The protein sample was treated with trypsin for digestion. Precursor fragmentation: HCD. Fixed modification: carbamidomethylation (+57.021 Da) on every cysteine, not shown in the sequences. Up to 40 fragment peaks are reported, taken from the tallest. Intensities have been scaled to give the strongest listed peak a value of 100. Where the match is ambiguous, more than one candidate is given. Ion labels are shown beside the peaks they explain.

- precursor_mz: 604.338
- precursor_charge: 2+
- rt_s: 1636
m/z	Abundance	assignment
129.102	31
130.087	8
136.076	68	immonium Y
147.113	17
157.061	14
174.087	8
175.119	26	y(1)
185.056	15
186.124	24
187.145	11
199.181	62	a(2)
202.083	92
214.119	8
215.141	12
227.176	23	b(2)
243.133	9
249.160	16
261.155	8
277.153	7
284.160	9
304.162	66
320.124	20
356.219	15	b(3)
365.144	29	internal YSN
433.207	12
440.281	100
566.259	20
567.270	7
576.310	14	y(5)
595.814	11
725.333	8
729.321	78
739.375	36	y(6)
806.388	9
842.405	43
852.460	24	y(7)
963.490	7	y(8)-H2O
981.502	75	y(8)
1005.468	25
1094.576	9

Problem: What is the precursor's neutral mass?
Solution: (m/z − 1.00728) × 2 = 1206.661 Da.

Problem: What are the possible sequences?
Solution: IIEIYSNVTR 99%

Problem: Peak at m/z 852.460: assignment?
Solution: m/z 852.460 = y(7); the last 7 residues (IYSNVTR), charge 1+.

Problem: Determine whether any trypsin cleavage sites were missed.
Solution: Zero missed sites.

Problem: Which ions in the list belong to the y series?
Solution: y1, y5, y6, y7 and y8.